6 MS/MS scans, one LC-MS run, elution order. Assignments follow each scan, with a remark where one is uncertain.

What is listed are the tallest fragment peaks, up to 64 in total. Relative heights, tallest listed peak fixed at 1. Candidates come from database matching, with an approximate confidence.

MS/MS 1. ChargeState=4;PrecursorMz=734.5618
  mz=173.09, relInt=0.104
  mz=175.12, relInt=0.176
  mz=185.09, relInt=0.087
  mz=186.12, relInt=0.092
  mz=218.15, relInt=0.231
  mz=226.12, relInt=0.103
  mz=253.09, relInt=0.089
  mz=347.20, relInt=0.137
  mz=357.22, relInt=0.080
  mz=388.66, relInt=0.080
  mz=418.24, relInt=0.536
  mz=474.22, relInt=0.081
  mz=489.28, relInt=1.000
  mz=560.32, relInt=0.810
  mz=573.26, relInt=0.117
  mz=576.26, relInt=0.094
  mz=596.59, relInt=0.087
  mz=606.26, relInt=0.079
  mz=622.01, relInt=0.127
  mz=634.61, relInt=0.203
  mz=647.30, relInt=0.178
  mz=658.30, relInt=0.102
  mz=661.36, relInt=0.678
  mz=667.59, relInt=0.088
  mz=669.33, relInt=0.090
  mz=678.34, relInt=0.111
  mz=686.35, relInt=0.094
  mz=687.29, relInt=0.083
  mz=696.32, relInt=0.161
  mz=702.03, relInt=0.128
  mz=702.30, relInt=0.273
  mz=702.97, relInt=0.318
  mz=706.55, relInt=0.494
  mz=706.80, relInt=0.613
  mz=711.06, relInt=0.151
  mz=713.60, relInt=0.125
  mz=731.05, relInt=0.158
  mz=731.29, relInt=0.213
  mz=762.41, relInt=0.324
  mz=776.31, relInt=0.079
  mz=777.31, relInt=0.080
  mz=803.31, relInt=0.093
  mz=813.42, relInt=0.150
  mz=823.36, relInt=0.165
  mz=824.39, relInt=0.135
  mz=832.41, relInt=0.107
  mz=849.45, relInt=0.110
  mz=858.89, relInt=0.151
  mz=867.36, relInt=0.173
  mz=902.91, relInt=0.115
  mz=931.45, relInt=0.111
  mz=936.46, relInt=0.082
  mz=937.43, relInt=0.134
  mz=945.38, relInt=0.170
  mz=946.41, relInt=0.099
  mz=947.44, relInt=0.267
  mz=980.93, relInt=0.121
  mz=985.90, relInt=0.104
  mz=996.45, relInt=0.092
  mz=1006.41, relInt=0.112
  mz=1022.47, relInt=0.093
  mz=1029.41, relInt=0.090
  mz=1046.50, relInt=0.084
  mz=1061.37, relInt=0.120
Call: LSRHS(+79.97)DSGSDSKHDAT(+79.97)ASSSTTAAATAR
Confidence: unlikely
Next best: LSRHS(+79.97)DS(+79.97)GSDSKHDATASSSTTAAATAR [unlikely]; LSRHS(+79.97)DSGS(+79.97)DSKHDATASSSTTAAATAR [unlikely]; LSRHS(+79.97)DSGSDS(+79.97)KHDATASSSTTAAATAR [unlikely]
Neutral mass: 2934.218 Da
Annotation (best match): y1 = 175.12 | y3 = 347.20 | b3 = 357.22 | b6++ = 388.66 | y4 = 418.24 | y5 = 489.28 | y6 = 560.32 | y17+++ = 576.26 | y7 = 661.36 | y8 = 762.41 | b6 = 776.31 | b6 isotope = 777.31 | y9-NH3 = 832.41

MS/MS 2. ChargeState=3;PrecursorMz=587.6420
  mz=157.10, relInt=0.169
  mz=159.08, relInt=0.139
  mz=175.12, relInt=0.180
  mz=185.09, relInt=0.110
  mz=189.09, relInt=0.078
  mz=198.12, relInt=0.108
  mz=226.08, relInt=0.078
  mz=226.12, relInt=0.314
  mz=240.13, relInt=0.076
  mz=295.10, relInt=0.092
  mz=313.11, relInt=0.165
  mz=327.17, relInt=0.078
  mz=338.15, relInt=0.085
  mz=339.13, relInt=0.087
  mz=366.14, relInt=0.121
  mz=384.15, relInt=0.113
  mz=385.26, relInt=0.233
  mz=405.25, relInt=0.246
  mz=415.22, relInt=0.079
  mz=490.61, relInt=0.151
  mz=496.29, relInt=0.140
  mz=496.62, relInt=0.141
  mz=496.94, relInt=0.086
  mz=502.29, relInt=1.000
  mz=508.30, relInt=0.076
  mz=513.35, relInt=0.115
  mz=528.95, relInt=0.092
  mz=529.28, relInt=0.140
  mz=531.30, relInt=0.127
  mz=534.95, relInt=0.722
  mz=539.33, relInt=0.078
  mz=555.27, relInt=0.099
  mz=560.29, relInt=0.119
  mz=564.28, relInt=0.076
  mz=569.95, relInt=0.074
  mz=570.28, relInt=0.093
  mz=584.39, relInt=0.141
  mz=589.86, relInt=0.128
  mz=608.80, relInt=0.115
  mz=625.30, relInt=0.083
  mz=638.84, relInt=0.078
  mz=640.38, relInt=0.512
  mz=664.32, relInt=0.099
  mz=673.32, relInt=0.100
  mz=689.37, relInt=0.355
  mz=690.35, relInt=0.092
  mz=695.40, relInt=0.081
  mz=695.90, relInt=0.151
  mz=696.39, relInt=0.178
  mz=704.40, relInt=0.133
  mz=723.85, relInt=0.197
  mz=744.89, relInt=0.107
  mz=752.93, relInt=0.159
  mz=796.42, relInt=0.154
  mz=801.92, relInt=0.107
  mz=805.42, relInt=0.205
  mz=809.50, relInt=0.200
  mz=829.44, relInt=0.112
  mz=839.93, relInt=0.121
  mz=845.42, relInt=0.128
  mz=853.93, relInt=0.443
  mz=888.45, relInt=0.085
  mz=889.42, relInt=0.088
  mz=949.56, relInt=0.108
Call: ASPQTTKAS(+79.97)PQAKPLR
Confidence: confident
Molecular formula: C72H126N23O26P | Explained intensity: 37% | Neutral mass: 1759.904 Da
Annotation: b2 = 159.08 | y1 = 175.12 | int. PQT = 327.17 | y3 = 385.26 | y7++ = 405.25 | y4 = 513.35 | y14+++ = 534.95 | y10-H3PO4++ = 539.33 | y5 = 584.39 | y11-H3PO4++ = 589.86 | y11++ = 638.84 | y12-H3PO4++ = 640.38 | y12++ = 689.37 | y13-H3PO4++ = 704.40 | y13-NH3++ = 744.89 | y14-H3PO4++ = 752.93 | y14++ = 801.92 | y7 = 809.50 | y9-H3PO4 = 949.56

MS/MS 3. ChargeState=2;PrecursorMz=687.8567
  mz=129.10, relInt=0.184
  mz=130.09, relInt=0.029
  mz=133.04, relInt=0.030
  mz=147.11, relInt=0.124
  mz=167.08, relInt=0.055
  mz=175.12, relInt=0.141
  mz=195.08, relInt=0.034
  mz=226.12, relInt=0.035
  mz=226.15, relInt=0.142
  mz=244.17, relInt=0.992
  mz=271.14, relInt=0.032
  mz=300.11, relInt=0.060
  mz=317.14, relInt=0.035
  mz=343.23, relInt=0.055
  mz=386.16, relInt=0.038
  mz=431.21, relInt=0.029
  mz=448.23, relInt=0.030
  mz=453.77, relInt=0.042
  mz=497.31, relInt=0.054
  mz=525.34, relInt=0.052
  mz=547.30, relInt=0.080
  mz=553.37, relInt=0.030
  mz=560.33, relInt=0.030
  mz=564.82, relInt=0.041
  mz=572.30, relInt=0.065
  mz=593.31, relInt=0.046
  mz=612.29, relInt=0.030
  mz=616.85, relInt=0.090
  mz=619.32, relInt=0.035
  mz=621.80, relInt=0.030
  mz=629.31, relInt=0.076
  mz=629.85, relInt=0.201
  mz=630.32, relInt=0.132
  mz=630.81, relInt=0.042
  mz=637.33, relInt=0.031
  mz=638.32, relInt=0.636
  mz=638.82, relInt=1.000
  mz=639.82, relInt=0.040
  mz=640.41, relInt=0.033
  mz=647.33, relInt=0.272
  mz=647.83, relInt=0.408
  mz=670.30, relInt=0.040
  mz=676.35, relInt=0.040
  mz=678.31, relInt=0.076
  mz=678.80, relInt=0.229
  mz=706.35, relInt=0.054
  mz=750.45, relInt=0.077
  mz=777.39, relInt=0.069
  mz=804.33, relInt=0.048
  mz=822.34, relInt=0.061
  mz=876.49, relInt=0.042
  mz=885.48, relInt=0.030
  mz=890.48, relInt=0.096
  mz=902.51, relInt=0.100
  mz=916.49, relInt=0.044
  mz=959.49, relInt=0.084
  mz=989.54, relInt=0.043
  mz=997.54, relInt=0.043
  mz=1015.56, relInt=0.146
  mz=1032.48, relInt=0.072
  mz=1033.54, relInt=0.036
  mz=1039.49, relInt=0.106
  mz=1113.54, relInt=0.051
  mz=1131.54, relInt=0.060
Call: (+42.01)-ATS(+79.97)PQKSPLVPK
Confidence: possible
Next best: (+42.01)-AT(+79.97)SPQKSPLVPK [unlikely]
Neutral mass: 1373.699 Da
Annotation (best match): y1-H2O = 129.10 | y1-NH3 = 130.09 | y1 = 147.11 | y2-H2O = 226.15 | y2 = 244.17 | y3 = 343.23 | y9++ = 497.31 | y5 = 553.37 | y10-NH3++ = 572.30 | b6-H3PO4 = 637.33 | y6 = 640.41 | b7-H2O = 804.33 | b7 = 822.34 | b9 = 1032.48 | b10-H2O = 1113.54 | b10 = 1131.54

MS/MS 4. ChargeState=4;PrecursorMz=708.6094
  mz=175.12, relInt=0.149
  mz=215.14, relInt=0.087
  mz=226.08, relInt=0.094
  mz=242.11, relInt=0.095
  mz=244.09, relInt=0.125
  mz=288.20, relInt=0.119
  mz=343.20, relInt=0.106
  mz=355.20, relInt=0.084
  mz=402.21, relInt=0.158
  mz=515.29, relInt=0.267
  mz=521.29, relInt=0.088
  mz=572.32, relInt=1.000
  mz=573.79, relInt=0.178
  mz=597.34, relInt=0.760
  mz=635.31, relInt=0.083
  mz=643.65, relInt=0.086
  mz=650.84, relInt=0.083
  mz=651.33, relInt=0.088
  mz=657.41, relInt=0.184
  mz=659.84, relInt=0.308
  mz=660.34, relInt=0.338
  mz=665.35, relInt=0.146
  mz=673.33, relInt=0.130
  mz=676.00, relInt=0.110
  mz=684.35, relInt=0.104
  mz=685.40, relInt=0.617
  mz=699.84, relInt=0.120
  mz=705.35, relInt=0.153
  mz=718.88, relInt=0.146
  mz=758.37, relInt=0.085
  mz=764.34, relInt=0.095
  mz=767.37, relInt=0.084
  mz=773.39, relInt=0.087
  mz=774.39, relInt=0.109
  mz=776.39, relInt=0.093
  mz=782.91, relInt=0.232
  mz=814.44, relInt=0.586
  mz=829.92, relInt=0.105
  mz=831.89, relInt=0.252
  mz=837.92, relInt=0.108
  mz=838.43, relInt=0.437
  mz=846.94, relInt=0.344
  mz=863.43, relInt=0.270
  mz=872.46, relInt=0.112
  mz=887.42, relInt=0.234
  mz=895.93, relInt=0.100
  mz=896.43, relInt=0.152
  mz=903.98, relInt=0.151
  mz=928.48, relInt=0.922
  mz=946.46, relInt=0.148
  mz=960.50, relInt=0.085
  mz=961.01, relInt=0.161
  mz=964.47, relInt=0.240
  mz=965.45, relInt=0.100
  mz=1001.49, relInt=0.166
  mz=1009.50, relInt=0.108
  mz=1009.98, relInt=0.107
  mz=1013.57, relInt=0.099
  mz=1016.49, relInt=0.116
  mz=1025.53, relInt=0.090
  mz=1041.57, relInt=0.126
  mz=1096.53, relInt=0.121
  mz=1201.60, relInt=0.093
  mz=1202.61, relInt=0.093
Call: MDERIKPETM(+15.99)TDILTVQLNSPDIR
Confidence: possible
Next best: M(+15.99)DERIKPETMTDILTVQLNSPDIR [unlikely]
Neutral mass: 2830.408 Da
Annotation (best match): y1 = 175.12 | y2 = 288.20 | y9++ = 521.29 | b17+++ = 673.33 | b6 = 773.39 | y7 = 814.44 | b15-NH3++ = 887.42 | b15++ = 895.93 | b15++ isotope = 896.43 | b17++ = 1009.50 | y9 = 1041.57

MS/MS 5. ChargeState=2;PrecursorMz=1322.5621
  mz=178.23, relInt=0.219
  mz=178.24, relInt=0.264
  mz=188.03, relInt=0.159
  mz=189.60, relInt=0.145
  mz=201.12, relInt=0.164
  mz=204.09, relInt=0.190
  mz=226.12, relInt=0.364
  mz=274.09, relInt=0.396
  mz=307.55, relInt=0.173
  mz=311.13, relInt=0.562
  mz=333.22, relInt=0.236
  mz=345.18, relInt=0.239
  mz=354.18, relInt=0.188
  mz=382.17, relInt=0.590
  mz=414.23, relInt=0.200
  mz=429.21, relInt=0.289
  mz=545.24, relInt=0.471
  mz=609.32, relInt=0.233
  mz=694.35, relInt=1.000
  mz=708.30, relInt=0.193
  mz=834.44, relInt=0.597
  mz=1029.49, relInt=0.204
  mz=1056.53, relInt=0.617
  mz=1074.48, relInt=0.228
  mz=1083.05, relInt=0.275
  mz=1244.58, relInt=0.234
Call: (-17.03)-QQAAYYAQTS(+79.97)PQGMPQHPPAPQGQ
Confidence: likely
Next best: (-17.03)-QQAAYYAQT(+79.97)SPQGMPQHPPAPQGQ [unlikely]
Neutral mass: 2643.110 Da
Annotation (best match): int. PQ = 226.12 | b3 = 311.13 | a4 = 354.18 | b4 = 382.17 | y4 = 429.21 | b5 = 545.24 | y7 = 694.35 | b6 = 708.30 | y10 = 1056.53 | y12 = 1244.58

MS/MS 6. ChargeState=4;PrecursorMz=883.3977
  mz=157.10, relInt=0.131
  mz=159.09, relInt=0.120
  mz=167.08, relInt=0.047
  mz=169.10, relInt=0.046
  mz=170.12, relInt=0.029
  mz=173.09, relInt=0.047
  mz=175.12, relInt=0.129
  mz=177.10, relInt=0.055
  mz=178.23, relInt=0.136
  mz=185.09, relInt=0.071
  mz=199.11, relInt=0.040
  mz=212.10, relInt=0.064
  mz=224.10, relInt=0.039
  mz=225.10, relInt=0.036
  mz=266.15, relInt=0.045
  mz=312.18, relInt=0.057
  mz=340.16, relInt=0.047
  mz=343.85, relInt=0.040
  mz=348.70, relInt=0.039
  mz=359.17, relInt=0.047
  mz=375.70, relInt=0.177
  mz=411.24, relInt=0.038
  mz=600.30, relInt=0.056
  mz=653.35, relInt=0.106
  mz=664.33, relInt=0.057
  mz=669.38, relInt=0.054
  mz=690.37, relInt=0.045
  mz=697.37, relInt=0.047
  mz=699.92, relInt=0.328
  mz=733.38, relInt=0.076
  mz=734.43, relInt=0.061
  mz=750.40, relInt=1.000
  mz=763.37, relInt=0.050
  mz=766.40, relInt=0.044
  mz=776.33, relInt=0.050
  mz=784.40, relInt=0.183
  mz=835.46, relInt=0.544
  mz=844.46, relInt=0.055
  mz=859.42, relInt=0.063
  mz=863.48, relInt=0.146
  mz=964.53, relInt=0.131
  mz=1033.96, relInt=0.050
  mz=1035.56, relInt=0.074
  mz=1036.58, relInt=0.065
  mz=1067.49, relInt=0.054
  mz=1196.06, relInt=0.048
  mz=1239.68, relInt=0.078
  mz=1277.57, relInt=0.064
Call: SPWGKLDPYDS(+79.97)SEDDKEYVGFATLPNQVHR
Confidence: unlikely
Next best: SPWGKLDPYDSS(+79.97)EDDKEYVGFATLPNQVHR [unlikely]; SPWGKLDPY(+79.97)DSSEDDKEYVGFATLPNQVHR [unlikely]; SPWGKLDPYDSSEDDKEY(+79.97)VGFATLPNQVHR [unlikely]
Neutral mass: 3529.562 Da
Annotation (best match): a2 = 157.10 | imm W = 159.09 | b2-H2O = 167.08 | int. AT = 173.09 | y1 = 175.12 | b2 = 185.09 | int. PN = 212.10 | y2 = 312.18 | int. PNQ = 340.16 | y6++ = 375.70 | y3 = 411.24 | y5 = 653.35 | b6 = 669.38 | int. PWGKLD = 697.37 | y6-NH3 = 733.38 | y6 = 750.40 | b7-H2O = 766.40 | b7 = 784.40 | y7 = 863.48 | y8 = 964.53 | y9 = 1035.56 | y11 = 1239.68

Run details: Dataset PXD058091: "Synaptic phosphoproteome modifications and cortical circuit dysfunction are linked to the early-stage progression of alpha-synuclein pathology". Material from Mus musculus was analysed. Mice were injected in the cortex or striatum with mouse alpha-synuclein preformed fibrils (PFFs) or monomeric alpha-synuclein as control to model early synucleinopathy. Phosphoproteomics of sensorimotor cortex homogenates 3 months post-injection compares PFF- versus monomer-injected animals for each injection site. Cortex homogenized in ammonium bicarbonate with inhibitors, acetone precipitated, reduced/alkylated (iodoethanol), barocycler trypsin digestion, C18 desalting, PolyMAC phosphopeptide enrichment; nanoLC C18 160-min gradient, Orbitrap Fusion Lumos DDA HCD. For digestion, trypsin was used. Fragment spectra were generated by HCD and measured on Orbitrap Fusion Lumos.